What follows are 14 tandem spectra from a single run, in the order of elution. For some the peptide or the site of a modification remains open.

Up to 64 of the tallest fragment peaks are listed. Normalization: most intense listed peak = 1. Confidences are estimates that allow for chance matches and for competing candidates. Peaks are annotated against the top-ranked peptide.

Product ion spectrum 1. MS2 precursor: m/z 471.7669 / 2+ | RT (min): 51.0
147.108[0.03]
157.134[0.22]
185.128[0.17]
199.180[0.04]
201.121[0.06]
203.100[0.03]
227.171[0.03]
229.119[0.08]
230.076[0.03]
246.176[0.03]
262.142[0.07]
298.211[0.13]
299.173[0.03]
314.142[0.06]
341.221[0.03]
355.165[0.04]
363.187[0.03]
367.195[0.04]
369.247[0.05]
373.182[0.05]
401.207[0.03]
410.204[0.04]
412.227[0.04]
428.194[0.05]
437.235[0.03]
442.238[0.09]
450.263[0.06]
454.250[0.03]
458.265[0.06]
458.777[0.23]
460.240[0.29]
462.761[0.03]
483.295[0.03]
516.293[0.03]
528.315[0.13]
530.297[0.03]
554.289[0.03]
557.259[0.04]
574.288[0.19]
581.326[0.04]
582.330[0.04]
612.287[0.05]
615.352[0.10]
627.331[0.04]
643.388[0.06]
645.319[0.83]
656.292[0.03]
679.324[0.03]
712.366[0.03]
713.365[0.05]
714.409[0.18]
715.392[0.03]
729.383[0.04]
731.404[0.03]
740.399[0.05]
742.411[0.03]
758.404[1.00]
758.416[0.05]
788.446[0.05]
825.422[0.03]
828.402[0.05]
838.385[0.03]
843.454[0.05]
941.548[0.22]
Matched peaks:
262.142: y2
363.187: y3
460.240: y4
574.288: y5
645.319: y6
758.404: y7
185.128: b2
298.211: b3
369.247: b4
483.295: b5
557.259: y5-NH3
740.399: y7-H2O
157.134: a2
462.761: parent-H2O 2+
299.173: internal-IAN
Peptide: ALIANPTDK (high, 99%)

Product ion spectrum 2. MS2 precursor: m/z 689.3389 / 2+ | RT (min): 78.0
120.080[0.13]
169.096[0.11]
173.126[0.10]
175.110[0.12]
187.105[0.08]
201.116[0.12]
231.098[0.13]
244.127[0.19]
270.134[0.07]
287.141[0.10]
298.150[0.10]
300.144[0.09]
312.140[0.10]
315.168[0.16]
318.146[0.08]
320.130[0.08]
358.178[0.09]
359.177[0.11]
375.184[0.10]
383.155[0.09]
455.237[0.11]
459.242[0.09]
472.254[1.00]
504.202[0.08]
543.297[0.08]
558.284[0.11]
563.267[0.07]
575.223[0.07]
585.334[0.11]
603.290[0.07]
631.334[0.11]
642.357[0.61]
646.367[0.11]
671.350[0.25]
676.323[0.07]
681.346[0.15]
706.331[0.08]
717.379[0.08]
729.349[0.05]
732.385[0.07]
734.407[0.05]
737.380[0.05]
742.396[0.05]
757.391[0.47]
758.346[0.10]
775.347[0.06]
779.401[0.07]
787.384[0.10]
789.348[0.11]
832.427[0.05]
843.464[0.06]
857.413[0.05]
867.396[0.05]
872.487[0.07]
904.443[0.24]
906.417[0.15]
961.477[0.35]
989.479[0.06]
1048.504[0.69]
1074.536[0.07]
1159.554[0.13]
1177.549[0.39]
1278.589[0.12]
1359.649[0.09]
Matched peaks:
472.254: y4
585.334: y5
642.357: y6
757.391: y7
904.443: y8
961.477: y9
1048.504: y10
1177.549: y11
1278.589: y12
906.417: b9
358.178: y3-NH3
1159.554: y11-H2O
173.126: a2
169.096: internal-PA
231.098: internal-TE
120.080: imm(F)
Peptide: VTESGFDGIPAER (high, 99%)

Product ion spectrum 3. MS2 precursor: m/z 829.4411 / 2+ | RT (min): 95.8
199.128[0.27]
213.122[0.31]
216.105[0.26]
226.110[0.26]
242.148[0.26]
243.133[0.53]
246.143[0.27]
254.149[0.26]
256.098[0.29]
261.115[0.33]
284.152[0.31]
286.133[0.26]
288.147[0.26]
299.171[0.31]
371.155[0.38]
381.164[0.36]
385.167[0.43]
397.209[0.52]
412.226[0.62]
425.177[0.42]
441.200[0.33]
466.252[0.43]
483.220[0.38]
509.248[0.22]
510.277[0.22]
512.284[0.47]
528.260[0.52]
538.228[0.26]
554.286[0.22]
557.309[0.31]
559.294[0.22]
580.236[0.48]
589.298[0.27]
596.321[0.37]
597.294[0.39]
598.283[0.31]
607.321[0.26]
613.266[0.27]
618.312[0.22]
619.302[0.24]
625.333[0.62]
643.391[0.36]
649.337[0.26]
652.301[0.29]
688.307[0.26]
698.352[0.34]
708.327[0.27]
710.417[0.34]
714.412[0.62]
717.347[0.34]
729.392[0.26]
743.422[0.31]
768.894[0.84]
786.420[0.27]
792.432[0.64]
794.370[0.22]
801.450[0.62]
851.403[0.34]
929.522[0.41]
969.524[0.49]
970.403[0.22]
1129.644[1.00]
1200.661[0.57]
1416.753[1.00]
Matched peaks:
643.391: y5
714.412: y6
801.450: y7
929.522: y8
1129.644: y10
1200.661: y11
1416.753: y13
242.148: b2
729.392: b7
441.200: b4-NH3
598.283: b6-H2O
Peptide: LQSEASLQSAQINLR (fairly high, 85%); else another sequence or form (very low, 15%)

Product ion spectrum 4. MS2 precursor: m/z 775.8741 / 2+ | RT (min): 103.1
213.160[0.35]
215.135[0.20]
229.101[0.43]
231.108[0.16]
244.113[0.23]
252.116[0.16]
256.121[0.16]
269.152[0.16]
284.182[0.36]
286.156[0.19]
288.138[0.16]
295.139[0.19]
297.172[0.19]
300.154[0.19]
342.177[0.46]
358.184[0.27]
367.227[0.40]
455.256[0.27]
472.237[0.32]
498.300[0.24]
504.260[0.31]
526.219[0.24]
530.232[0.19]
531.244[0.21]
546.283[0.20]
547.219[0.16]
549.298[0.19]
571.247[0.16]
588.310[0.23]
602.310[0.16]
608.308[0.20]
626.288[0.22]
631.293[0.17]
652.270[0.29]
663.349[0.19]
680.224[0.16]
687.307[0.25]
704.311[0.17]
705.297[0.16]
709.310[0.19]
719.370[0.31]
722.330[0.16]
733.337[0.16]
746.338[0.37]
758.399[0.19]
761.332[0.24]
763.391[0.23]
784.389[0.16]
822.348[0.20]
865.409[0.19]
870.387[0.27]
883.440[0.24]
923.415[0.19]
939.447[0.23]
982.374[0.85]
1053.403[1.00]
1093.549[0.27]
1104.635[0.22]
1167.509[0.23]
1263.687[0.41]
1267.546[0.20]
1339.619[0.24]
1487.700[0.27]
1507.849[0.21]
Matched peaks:
746.338: y7
982.374: y9
1053.403: y10
1267.546: y12
213.160: b2
286.156: y2-NH3
Peptide: VLATIASC[+45.9877]DAADAQR (fairly high, 90%)

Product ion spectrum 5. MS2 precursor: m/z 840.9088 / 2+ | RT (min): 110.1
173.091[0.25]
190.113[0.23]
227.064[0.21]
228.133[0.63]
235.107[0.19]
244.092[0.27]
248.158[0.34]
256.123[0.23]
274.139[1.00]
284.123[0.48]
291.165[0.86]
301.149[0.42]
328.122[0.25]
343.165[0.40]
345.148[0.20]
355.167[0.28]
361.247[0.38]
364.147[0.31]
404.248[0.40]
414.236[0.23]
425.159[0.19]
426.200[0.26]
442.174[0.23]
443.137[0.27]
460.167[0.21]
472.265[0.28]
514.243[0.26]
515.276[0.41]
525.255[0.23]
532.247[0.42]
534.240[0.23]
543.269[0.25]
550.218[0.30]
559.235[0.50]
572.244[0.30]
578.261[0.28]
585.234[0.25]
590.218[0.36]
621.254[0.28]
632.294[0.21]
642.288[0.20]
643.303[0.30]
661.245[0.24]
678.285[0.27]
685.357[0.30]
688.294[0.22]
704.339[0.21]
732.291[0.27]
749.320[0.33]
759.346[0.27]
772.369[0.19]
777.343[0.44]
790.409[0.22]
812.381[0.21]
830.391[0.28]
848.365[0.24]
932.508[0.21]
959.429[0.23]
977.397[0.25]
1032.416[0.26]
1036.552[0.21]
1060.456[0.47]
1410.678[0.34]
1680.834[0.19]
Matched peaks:
248.158: y2
361.247: y3
228.133: b2
343.165: b3
559.235: b5
777.343: b7
426.200: b4-H2O
688.294: b6-H2O
759.346: b7-H2O
Peptide: VQDTDFAQETANLTK (fairly high, 90%)

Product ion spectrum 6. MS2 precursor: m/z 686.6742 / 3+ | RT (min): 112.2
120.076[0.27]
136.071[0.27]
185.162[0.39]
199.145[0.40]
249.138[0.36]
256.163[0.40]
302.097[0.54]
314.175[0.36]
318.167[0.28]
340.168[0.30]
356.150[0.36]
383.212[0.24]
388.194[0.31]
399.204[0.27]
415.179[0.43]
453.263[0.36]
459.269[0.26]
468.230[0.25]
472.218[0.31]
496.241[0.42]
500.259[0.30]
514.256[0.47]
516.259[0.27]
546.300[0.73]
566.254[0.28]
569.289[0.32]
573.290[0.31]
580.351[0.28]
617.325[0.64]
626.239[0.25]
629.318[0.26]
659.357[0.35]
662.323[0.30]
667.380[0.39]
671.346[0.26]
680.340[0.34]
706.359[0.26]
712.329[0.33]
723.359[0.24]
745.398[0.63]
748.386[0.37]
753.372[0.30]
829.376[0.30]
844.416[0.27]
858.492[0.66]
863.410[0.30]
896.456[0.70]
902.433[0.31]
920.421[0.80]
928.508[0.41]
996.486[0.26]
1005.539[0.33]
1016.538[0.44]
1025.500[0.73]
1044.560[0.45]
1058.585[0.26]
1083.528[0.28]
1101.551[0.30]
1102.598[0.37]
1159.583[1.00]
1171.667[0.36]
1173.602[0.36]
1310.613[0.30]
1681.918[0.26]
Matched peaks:
459.269: y4
546.300: y5
617.325: y6
748.386: y7
863.410: y8
920.421: y9
580.351: b5
667.380: b6
896.456: b8
1025.500: b9
1310.613: b12
712.329: b13-H2O 2+
415.179: internal-DEIG
Peptide: RVPLNSNDEIGDMASAVNR (high, 99%)

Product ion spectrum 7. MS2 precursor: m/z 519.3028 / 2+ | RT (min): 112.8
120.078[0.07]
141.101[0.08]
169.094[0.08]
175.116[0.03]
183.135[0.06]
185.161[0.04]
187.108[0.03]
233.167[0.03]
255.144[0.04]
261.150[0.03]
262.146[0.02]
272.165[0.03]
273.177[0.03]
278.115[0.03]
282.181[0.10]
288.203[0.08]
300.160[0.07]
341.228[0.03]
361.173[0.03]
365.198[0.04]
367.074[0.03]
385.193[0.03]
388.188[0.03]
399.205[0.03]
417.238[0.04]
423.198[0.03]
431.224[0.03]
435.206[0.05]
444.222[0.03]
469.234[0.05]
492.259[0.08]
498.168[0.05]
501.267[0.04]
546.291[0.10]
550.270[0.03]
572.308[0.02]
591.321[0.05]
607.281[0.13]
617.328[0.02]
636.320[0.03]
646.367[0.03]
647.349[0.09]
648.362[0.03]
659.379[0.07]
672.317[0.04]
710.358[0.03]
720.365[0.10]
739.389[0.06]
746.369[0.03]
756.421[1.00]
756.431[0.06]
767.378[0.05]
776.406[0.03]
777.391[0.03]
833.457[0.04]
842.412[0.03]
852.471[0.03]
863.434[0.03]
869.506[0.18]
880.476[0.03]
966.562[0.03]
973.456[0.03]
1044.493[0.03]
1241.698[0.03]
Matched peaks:
175.116: y1
288.203: y2
417.238: y3
546.291: y4
659.379: y5
756.421: y6
869.506: y7
966.562: y8
169.094: b2
282.181: b3
739.389: y6-NH3
852.471: y7-NH3
141.101: a2
Peptide: APLPLEELR (high, 99%)

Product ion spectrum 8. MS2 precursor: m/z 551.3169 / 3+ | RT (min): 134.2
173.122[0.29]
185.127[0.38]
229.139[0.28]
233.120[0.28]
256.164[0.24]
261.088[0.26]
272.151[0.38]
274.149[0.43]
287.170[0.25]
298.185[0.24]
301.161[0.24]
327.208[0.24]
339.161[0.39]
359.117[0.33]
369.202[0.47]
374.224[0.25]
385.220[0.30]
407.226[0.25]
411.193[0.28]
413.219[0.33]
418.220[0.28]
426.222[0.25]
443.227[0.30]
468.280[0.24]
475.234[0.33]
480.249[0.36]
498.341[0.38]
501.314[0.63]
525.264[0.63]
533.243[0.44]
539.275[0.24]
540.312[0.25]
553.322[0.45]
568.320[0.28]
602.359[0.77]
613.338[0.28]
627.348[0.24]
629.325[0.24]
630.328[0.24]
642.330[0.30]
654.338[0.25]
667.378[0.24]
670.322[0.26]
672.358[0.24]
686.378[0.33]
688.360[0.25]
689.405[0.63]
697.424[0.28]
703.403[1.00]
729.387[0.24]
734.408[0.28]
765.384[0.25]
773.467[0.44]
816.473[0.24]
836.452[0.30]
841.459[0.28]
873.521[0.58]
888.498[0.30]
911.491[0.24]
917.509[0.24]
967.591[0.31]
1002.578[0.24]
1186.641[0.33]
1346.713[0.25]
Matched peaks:
501.314: y4
602.359: y5
703.403: y6
873.521: y8
1186.641: y11
734.408: y14 2+
185.127: b2
256.164: b3
836.452: b9
686.378: y6-NH3
Peptide: ALAPISPEGLTTQVVR (high, 99%)

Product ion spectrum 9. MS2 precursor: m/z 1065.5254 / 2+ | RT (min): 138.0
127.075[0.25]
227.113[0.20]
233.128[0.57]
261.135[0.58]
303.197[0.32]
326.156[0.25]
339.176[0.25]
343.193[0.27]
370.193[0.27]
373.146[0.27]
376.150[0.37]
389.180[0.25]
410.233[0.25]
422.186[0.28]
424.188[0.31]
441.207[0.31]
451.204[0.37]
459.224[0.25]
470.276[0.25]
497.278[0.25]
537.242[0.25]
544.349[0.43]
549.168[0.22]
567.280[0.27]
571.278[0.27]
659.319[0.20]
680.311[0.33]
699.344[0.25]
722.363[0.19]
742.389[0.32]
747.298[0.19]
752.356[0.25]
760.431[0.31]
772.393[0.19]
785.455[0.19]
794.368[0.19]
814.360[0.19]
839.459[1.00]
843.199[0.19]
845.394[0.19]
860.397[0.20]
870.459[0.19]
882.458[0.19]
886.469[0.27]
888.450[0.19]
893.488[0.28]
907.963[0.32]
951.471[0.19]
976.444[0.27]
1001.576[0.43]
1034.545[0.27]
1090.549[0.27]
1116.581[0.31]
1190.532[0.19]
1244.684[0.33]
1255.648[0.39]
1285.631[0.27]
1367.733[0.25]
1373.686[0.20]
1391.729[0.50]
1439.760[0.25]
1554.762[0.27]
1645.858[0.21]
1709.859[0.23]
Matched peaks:
303.197: y3
544.349: y5
760.431: y7
1001.576: y9
1116.581: y10
1391.729: y12
1554.762: y13
907.963: y15 2+
870.459: y8-H2O
1373.686: y12-H2O
Peptide: ISDPYYFQDLQTDQIGVK (medium, 65%); else ISDPYYFQDLQTDQLGVK (very low, 25%)

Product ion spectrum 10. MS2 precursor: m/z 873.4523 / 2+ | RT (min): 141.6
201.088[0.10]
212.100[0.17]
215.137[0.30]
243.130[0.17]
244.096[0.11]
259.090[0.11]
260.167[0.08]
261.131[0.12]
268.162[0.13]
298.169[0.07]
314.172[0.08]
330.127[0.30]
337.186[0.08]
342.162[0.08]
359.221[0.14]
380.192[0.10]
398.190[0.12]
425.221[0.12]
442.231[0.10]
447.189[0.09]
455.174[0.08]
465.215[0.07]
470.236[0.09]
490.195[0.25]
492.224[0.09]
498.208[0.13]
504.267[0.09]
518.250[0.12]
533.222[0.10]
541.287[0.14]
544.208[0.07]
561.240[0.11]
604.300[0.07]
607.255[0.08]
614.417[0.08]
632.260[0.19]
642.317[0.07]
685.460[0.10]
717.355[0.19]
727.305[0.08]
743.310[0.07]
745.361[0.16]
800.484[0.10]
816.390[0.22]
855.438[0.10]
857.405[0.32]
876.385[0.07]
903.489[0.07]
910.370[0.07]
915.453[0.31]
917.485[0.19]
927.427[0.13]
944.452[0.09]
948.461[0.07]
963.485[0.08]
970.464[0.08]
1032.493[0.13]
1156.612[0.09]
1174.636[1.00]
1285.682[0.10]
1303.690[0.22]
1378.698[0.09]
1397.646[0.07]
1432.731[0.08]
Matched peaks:
614.417: y6
685.460: y7
800.484: y8
1174.636: y11
1303.690: y12
1432.731: y13
243.130: b2
314.172: b3
1285.682: y12-H2O
215.137: a2
330.127: internal-AEE
490.195: internal-PNYD
Peptide: EIAEEPNYDAALAVLK (fairly high, 90%)

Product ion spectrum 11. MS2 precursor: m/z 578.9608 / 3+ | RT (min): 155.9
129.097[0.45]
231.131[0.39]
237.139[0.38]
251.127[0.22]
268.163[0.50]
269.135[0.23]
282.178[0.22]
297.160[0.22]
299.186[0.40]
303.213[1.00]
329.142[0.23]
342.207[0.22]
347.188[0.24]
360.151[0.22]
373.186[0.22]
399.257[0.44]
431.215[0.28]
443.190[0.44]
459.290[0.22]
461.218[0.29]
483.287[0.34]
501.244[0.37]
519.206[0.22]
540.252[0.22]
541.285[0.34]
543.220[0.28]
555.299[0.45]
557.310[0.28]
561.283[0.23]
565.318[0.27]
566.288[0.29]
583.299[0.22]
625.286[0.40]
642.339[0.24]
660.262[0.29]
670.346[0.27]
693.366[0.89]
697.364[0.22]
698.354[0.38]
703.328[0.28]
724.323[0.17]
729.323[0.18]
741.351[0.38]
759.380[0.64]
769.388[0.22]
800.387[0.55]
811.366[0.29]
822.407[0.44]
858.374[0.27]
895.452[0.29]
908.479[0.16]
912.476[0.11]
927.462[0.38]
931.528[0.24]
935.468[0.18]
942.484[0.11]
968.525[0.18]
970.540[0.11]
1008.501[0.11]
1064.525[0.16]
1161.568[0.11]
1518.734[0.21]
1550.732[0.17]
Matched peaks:
303.213: y2
565.318: y4
693.366: y6
347.188: y6 2+
822.407: y7
1064.525: y9
1550.732: y13
800.387: b7
1161.568: y10-H2O
895.452: b8-H2O
Peptide: ALGKWDELEGAFDKR (fairly high, 90%)

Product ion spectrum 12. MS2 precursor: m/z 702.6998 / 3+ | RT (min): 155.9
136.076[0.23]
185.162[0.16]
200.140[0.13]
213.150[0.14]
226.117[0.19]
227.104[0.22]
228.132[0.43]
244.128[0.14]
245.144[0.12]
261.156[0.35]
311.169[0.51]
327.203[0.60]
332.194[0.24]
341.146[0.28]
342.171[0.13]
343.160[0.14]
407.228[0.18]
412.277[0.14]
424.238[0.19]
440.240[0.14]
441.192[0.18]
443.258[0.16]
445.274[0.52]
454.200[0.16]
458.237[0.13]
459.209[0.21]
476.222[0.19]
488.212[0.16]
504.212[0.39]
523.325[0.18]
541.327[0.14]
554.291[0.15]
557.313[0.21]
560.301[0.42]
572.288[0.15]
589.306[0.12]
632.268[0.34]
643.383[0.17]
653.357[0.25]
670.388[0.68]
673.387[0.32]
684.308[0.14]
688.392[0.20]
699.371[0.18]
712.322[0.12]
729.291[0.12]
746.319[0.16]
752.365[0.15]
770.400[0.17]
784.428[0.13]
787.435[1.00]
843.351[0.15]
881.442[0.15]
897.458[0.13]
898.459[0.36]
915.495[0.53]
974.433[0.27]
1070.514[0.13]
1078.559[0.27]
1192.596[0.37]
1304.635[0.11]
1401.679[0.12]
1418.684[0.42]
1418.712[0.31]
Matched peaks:
261.156: y2
332.194: y3
445.274: y4
560.301: y5
673.387: y6
787.435: y7
915.495: y8
1078.559: y9
1192.596: y10
1418.684: y12
327.203: b3
541.327: b5
688.392: b6
244.128: y2-NH3
770.400: y7-NH3
898.459: y8-NH3
1304.635: y11-NH3
1401.679: y12-NH3
881.442: y15-H2O 2+
523.325: b5-H2O
670.388: b6-H2O
897.458: b8-NH3
185.162: a2
227.104: internal-PE
341.146: internal-PEN
343.160: internal-NLD
488.212: internal-FPEN
504.212: internal-PENY
632.268: internal-PENYQ
136.076: imm(Y)
Peptide: VLNLTFPENYQNLDLANK (high, 99%)

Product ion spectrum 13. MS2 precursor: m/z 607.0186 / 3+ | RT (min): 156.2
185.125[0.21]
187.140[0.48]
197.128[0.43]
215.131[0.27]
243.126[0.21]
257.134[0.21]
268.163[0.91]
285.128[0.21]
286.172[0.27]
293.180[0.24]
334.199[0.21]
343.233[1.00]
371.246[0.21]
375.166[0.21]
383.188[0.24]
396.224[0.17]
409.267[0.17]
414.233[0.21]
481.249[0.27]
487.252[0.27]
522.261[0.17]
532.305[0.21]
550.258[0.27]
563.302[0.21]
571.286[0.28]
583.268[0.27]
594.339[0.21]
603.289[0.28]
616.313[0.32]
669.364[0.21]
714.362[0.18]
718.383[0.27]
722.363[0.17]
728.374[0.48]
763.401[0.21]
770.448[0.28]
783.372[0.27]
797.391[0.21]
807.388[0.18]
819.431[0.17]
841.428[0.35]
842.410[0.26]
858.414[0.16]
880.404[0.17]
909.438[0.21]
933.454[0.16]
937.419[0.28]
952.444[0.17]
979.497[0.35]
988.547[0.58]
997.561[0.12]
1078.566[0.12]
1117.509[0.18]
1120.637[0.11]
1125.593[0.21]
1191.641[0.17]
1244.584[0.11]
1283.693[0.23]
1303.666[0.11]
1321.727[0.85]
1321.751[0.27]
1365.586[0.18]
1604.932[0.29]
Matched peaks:
343.233: y3
988.547: y9
1125.593: y10
563.302: y10 2+
1321.727: y12
1604.932: y15
286.172: b3
197.128: b2-H2O
268.163: b3-H2O
594.339: b11-H2O 2+
Peptide: LTAIVPVHFINEAAPVK (fairly high, 90%)

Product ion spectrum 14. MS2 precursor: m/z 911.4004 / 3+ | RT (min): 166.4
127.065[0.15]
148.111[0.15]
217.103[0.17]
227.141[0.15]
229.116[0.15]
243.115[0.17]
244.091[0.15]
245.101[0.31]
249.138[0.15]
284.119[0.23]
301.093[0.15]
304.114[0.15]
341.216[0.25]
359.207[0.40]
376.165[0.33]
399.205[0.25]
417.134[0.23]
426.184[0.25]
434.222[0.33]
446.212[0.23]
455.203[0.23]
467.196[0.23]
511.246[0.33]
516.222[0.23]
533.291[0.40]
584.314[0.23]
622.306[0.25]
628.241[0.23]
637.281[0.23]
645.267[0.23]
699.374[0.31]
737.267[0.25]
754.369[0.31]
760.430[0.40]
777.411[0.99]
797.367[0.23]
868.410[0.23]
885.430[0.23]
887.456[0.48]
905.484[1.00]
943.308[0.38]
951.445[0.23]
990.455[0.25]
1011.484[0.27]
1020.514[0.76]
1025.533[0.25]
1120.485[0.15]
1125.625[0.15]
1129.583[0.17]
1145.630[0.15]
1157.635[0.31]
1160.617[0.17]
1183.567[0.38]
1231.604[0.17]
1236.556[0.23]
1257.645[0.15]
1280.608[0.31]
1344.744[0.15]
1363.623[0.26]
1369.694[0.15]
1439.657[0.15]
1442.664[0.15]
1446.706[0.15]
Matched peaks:
777.411: y7
905.484: y8
1020.514: y9
1183.567: y10
1280.608: y11
885.430: b9
887.456: y8-H2O
868.410: b9-NH3
304.114: internal-TSD
Peptide: TDANAADLLTSDC[+45.9877]DPYDQPFVTGTR (fairly high, 90%)

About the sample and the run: Native proteomes of marine sediment microbial communities from sites along a latitudinal temperature gradient were analysed by shotgun proteomics. The study asks whether enzyme thermal adaptation to habitat temperature (mean annual temperature and variability) explains microbiome thermal plasticity. Digestion: trypsin. The mass spectrometer was TripleTOF 5600.